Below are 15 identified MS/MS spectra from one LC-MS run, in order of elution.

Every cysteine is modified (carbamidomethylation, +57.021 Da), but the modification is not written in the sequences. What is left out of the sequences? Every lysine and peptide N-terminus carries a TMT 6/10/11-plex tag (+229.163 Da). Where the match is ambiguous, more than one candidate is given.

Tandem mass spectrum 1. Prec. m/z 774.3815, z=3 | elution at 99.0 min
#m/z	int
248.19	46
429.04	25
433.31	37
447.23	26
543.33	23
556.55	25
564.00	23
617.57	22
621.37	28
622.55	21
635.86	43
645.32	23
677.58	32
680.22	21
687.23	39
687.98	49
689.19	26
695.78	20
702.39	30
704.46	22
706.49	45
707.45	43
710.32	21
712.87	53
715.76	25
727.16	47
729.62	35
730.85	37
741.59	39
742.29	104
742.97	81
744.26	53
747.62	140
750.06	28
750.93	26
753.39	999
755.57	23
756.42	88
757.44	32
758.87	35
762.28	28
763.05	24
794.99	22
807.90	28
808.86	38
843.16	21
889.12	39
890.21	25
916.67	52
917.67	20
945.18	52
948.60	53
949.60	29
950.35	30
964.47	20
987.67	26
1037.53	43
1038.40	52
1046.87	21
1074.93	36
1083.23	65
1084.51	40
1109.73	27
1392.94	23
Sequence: NYNM[Oxidation]PWGAGHNQCLGK - 90%
Calculated mass: 2320.1247 Da
Peaks accounted for: 433.31 -> y2 | 621.37 -> b3 | 635.86 -> y10^2 | 706.49 -> y4 | 948.60 -> y6 | 949.60 -> y6 iso1

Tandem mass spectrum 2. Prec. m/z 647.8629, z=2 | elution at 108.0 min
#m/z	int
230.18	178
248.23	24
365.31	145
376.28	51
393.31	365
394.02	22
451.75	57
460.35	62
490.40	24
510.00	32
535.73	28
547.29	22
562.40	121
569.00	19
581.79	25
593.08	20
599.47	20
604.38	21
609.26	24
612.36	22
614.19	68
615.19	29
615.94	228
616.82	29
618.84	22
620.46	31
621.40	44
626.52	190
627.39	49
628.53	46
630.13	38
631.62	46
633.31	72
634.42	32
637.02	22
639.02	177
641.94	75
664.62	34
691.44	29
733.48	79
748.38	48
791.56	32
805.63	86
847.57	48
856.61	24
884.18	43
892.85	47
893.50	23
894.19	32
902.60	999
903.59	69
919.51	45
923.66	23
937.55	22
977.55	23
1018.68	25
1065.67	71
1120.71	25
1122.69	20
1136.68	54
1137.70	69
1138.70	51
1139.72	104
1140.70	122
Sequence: YPGGEWK - 99%
Calculated mass: 1293.7123 Da
Peaks accounted for: 365.31 -> a1 | 376.28 -> y1 | 393.31 -> b1 | 490.40 -> b2 | 547.29 -> b3 | 562.40 -> y2 | 604.38 -> b4 | 639.02 -> parent-H2O^2 | 691.44 -> y3 | 733.48 -> b5 | 805.63 -> y5 | 902.60 -> y6 | 903.59 -> y6 iso1 | 919.51 -> b6

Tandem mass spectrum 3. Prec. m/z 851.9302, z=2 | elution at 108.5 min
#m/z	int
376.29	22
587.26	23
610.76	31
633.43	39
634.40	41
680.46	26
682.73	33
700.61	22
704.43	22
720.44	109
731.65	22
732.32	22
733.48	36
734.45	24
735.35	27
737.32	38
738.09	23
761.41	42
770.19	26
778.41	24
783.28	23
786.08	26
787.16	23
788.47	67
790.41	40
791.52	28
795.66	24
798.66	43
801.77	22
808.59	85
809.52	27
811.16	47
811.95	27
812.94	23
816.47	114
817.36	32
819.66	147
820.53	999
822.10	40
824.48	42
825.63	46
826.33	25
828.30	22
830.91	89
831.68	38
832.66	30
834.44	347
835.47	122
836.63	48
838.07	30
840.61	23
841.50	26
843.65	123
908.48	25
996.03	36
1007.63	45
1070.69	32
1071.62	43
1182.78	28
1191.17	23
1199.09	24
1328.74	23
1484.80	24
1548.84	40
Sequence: FSM[Oxidation]ALCDQEK - 90%
Calculated mass: 1701.8472 Da
Peaks accounted for: 376.29 -> y1 | 633.43 -> y3 | 908.48 -> y5

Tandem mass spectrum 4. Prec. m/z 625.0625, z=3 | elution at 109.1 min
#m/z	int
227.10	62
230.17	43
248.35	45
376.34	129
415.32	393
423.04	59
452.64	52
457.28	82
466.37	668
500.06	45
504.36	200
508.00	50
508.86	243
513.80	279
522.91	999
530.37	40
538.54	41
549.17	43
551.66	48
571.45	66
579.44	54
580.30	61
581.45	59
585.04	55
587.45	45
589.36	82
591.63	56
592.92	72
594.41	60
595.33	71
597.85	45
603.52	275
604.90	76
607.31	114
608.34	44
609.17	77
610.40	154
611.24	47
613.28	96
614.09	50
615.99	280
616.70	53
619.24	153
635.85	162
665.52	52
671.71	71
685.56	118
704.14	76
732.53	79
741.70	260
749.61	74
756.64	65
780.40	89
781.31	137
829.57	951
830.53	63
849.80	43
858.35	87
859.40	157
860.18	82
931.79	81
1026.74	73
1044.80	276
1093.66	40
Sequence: KVSASIPEVQK - 99%
Calculated mass: 1872.1653 Da
Peaks accounted for: 376.34 -> y1 | 415.32 -> y5^2 | 457.28 -> b5-H2O^2 | 466.37 -> b5^2 | 504.36 -> y2 | 522.91 -> b6^2 | 571.45 -> b7^2 | 587.45 -> b1 | 594.41 -> y9^2 | 603.52 -> y3 | 619.24 -> parent-H2O^3 | 635.85 -> b8^2 | 685.56 -> b9^2 | 732.53 -> y4 | 749.61 -> b10^2 | 756.64 -> b3-NH3 | 829.57 -> y5 | 830.53 -> y5 iso1 | 931.79 -> b5 | 1026.74 -> b6-H2O | 1044.80 -> b6

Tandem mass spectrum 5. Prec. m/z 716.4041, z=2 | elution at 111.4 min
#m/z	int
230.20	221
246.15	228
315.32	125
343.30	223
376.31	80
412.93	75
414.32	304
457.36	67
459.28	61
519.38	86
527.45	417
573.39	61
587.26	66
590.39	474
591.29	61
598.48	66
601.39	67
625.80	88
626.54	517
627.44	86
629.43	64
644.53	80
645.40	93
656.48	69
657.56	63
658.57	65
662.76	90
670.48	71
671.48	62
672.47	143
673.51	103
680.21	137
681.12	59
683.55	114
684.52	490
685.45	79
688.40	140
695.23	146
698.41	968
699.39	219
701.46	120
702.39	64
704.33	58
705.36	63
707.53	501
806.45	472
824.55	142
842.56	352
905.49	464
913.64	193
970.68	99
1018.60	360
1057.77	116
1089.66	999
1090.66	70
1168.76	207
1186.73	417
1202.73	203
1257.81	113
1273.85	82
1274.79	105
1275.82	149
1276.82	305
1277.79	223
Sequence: IALVSEAGSEAR - 99%
Calculated mass: 1430.7932 Da
Peaks accounted for: 246.15 -> y2 | 315.32 -> a1 | 343.30 -> b1 | 414.32 -> b2 | 519.38 -> y5 | 527.45 -> b3 | 573.39 -> y6-NH3 | 590.39 -> y6 | 591.29 -> y6 iso1 | 598.48 -> a4 | 626.54 -> b4 | 627.44 -> b4 iso1 | 701.46 -> y7-H2O | 707.53 -> parent-H2O^2 | 806.45 -> y8 | 824.55 -> b6-H2O | 842.56 -> b6 | 905.49 -> y9 | 913.64 -> b7 | 970.68 -> b8 | 1018.60 -> y10 | 1057.77 -> b9 | 1089.66 -> y11 | 1090.66 -> y11 iso1 | 1168.76 -> b10-H2O | 1186.73 -> b10 | 1257.81 -> b11

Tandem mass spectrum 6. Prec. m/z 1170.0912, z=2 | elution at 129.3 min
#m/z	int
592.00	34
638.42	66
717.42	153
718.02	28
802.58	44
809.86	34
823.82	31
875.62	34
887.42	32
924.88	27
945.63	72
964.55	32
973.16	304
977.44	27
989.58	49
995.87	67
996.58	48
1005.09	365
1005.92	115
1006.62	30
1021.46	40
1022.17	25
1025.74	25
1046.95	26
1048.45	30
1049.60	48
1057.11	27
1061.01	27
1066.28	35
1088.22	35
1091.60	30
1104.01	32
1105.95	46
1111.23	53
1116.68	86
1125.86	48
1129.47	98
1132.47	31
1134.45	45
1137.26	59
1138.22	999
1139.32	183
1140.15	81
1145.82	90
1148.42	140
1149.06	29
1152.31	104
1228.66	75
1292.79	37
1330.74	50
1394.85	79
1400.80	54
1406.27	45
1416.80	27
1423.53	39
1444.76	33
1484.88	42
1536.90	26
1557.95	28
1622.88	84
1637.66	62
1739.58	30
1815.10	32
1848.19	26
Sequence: TPPLGPM[Oxidation]PNEDIDVSNLER - 90%
Calculated mass: 2338.1678 Da
Peaks accounted for: 638.42 -> b4 | 717.42 -> y6 | 945.63 -> y8 | 1005.09 -> y18^2 | 1394.85 -> b11 | 1400.80 -> y12 | 1622.88 -> b13 | 1815.10 -> y16

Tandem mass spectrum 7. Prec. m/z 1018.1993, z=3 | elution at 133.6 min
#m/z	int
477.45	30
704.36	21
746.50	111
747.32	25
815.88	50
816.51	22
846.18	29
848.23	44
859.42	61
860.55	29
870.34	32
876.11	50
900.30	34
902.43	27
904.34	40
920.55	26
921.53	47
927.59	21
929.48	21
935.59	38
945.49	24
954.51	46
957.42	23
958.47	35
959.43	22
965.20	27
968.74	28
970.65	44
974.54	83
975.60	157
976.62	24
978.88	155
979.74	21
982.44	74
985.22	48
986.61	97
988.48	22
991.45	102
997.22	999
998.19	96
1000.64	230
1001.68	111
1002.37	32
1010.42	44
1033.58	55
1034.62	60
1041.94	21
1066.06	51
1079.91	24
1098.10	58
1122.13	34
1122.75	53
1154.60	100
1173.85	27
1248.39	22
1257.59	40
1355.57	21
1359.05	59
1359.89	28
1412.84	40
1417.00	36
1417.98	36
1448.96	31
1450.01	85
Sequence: NGTEDLPYAM[Oxidation]KPIDYYTETK - 90%
Calculated mass: 3051.5719 Da
Peaks accounted for: 477.45 -> y2 | 746.50 -> b5 | 747.32 -> b5 iso1 | 848.23 -> b11^2 | 859.42 -> b6 | 860.55 -> b6 iso1 | 1033.58 -> y6 | 1154.60 -> y15^2

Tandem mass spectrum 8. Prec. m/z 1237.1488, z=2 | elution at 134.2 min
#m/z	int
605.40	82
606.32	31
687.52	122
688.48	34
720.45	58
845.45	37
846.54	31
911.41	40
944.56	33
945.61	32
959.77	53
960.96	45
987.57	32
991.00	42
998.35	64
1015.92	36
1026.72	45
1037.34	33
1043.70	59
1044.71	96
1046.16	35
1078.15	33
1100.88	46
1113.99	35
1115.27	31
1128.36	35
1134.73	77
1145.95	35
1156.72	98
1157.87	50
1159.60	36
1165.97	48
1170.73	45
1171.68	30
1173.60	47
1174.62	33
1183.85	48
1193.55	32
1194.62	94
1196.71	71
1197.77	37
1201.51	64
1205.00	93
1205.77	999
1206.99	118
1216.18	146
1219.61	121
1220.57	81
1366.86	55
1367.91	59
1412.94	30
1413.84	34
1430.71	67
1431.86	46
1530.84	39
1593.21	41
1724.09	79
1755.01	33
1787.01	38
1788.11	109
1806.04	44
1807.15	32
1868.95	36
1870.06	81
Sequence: TIQDGTVVLM[Oxidation]ATYDDGATK - 90%
Calculated mass: 2472.2824 Da
Peaks accounted for: 605.40 -> y4 | 606.32 -> y4 iso1 | 687.52 -> b4 | 688.48 -> b4 iso1 | 720.45 -> y5 | 845.45 -> b6 | 944.56 -> b7 | 1026.72 -> b8-NH3 | 1043.70 -> b8 | 1156.72 -> b9 | 1157.87 -> b9 iso1 | 1170.73 -> y9 | 1171.68 -> y9 iso1 | 1430.71 -> y11 | 1431.86 -> y11 iso1 | 1787.01 -> y15 | 1868.95 -> b15

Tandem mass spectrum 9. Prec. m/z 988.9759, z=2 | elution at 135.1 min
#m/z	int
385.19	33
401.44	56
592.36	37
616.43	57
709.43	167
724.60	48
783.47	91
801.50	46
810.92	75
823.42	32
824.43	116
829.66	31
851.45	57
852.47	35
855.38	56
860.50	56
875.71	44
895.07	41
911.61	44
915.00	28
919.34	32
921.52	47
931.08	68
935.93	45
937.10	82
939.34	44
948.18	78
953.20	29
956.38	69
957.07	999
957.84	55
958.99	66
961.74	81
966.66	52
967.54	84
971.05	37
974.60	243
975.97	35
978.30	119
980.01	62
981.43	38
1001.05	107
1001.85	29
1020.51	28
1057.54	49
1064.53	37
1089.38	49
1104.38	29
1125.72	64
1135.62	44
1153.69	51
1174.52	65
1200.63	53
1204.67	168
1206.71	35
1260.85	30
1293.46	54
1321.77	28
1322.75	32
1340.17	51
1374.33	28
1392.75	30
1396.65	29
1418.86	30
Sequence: YQAM[Oxidation]LSVDDCFGLGR - 90%
Calculated mass: 1975.9335 Da
Peaks accounted for: 385.19 -> y4-NH3 | 592.36 -> b3 | 709.43 -> y6 | 824.43 -> y7 | 911.61 -> a6 | 1135.62 -> b8-H2O | 1153.69 -> b8

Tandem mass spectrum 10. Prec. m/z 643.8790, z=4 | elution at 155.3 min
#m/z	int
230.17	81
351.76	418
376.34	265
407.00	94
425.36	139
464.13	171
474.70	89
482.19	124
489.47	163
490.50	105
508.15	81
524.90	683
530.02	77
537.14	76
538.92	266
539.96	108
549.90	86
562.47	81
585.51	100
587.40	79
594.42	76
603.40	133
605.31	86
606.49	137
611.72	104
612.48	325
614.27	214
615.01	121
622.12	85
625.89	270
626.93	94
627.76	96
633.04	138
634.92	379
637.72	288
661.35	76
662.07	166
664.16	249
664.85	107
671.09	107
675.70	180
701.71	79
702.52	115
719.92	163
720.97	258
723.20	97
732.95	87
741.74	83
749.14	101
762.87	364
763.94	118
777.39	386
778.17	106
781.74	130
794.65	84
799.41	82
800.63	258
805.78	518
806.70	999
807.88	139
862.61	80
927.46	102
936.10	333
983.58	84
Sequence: KDFINFVSDKEWK - 99%
Calculated mass: 2571.4872 Da
Peaks accounted for: 351.76 -> b2^2 | 376.34 -> y1 | 425.36 -> b3^2 | 524.90 -> y4^2 | 538.92 -> b5^2 | 562.47 -> y2 | 587.40 -> b1 | 612.48 -> b6^2 | 625.89 -> y6^2 | 662.07 -> b7^2 | 675.70 -> y7^2 | 702.52 -> b2 | 749.14 -> y8^2 | 762.87 -> b9^2 | 805.78 -> y9^2 | 862.61 -> y10^2 | 936.10 -> y11^2

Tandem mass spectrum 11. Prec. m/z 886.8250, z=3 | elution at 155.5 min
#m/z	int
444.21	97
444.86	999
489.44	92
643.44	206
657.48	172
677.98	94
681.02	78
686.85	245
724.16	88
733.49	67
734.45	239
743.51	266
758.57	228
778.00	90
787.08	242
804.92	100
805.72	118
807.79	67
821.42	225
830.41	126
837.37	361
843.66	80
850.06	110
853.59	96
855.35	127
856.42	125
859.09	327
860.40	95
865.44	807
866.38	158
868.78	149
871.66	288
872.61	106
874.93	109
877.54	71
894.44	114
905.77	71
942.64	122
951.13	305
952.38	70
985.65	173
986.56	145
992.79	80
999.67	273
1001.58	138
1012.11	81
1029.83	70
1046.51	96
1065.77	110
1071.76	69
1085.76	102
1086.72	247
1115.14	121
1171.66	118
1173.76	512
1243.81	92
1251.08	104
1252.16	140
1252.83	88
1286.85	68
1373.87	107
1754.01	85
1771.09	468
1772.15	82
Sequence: GKEDPWNSISSGALTGAVLAAR - 99%
Calculated mass: 2657.4543 Da
Peaks accounted for: 444.86 -> b4^2 | 643.44 -> b7^2 | 657.48 -> y7 | 743.51 -> b9^2 | 758.57 -> y8 | 787.08 -> b10^2 | 830.41 -> b11^2 | 837.37 -> y17^2 | 850.06 -> b12-H2O^2 | 853.59 -> y9-H2O | 859.09 -> b12^2 | 871.66 -> y9 | 872.61 -> y9 iso1 | 894.44 -> b13^2 | 942.64 -> y10 | 951.13 -> b14^2 | 985.65 -> b5 | 992.79 -> b15-H2O^2 | 999.67 -> y11 | 1001.58 -> b15^2 | 1065.77 -> b17^2 | 1086.72 -> y12 | 1115.14 -> b18^2 | 1171.66 -> b6 or b19^2 | 1173.76 -> y13 | 1286.85 -> y14 | 1373.87 -> y15 | 1754.01 -> y18-NH3 | 1771.09 -> y18 | 1772.15 -> y18 iso1

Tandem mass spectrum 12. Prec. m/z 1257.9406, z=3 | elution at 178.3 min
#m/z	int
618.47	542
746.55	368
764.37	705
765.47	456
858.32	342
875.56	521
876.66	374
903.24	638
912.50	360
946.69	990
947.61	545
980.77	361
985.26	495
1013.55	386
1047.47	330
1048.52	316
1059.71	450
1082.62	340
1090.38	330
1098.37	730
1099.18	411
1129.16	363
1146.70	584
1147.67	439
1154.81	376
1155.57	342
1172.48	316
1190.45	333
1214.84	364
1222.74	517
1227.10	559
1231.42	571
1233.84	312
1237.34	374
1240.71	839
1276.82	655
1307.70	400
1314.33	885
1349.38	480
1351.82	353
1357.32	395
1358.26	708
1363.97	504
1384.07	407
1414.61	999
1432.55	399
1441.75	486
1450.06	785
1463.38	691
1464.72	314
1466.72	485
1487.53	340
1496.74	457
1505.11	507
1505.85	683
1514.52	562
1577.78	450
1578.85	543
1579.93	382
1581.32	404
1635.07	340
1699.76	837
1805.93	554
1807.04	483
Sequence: GEM[Oxidation]SNPGEVCSALNLCQSLQEYLAEQNQK - 99%
Calculated mass: 3770.7956 Da
Peaks accounted for: 618.47 -> y3 | 746.55 -> y4 | 764.37 -> b5 | 875.56 -> y5 | 876.66 -> y5 iso1 | 903.24 -> b15^2 | 946.69 -> y6 | 947.61 -> y6 iso1 | 1059.71 -> y7 | 1098.37 -> y16^2 | 1146.70 -> b9 | 1147.67 -> b9 iso1 | 1154.81 -> y17^2 | 1190.45 -> y18^2 | 1222.74 -> y8 | 1233.84 -> y19^2 | 1351.82 -> y9 | 1357.32 -> b22^2 | 1464.72 -> b12 | 1577.78 -> b13 or b26^2 | 1635.07 -> b27^2

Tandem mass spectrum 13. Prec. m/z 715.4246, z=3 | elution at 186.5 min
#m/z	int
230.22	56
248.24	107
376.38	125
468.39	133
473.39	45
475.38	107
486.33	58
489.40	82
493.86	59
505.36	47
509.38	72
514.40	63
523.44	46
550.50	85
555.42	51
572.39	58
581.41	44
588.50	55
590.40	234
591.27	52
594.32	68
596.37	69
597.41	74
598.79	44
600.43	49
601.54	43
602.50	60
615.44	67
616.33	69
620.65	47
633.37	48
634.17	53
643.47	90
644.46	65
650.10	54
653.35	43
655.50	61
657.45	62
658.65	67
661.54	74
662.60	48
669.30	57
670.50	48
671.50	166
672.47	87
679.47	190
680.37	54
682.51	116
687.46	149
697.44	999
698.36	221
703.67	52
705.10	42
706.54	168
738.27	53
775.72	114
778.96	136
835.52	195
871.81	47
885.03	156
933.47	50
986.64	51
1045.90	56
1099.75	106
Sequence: LGDQPVFLPTQMLVK - 90%
Calculated mass: 2143.2481 Da
Peaks accounted for: 376.38 -> y1 | 475.38 -> y2 | 493.86 -> b7^2 | 523.44 -> y7^2 | 550.50 -> b8^2 | 588.50 -> y3 | 643.47 -> b4 | 778.96 -> b12^2 | 835.52 -> b13^2 | 885.03 -> b14^2 | 986.64 -> b7 | 1045.90 -> y7 | 1099.75 -> b8

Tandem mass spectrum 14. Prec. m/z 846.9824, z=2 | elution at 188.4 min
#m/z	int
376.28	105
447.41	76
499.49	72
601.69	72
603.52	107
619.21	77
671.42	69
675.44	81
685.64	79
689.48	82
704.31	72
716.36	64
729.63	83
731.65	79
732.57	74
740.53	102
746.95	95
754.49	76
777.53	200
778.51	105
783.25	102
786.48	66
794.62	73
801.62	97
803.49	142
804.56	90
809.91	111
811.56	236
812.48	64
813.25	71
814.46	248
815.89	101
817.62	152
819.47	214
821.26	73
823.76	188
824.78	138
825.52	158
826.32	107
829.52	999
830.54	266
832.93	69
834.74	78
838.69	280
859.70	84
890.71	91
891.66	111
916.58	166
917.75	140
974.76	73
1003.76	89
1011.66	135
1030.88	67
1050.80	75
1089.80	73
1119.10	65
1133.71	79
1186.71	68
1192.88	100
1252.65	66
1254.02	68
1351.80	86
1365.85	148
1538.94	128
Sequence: VLGYDLLELCLR - 90%
Calculated mass: 1691.9483 Da
Peaks accounted for: 499.49 -> b3 | 777.53 -> b5 | 778.51 -> b5 iso1 | 786.48 -> y6-NH3 | 803.49 -> y6 | 804.56 -> y6 iso1 | 890.71 -> b6 | 916.58 -> y7 | 1003.76 -> b7

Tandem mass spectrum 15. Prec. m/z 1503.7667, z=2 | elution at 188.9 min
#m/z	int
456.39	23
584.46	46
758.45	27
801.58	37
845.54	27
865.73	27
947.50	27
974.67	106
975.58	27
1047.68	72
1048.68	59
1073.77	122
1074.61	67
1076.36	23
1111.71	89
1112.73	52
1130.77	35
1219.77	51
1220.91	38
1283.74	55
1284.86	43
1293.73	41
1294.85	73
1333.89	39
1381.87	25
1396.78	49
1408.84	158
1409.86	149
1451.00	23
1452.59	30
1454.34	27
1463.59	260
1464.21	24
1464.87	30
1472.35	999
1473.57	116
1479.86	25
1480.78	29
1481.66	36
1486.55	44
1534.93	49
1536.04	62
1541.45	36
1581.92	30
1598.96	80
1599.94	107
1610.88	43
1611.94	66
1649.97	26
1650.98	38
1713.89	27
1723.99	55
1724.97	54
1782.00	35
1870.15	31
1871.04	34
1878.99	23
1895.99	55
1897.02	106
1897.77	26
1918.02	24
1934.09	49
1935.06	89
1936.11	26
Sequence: ILQSSSEVGYDAMLGDFVNM[Oxidation]VEK - 99%
Calculated mass: 3005.5132 Da
Peaks accounted for: 456.39 -> b2 | 584.46 -> b3 | 758.45 -> b5 | 845.54 -> b6 | 974.67 -> b7 | 975.58 -> b7 iso1 | 1073.77 -> b8 | 1074.61 -> b8 iso1 | 1111.71 -> y7 | 1130.77 -> b9 | 1283.74 -> y9 | 1284.86 -> y9 iso1 | 1293.73 -> b10 | 1396.78 -> y10 | 1408.84 -> b11 | 1409.86 -> b11 iso1 | 1479.86 -> b12 | 1581.92 -> y12-NH3 | 1598.96 -> y12 | 1610.88 -> b13 | 1713.89 -> y13 | 1723.99 -> b14 | 1724.97 -> b14 iso1 | 1878.99 -> b16-NH3 | 1895.99 -> b16 | 1934.09 -> y15

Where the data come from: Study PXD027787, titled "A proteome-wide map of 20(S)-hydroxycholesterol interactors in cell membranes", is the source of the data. The analysed material came from Mus musculus. Experimental condition: strain: NIH3T3; material: cell lysate; extract: biotinylated 20(S)-hydroxycholesterol probe pulldown; method: TMT10plex labelling, real-time search. enzyme=trypsin. Ions fragmented via CID. Low-resolution MS/MS; allow 0.5 m/z on fragment masses.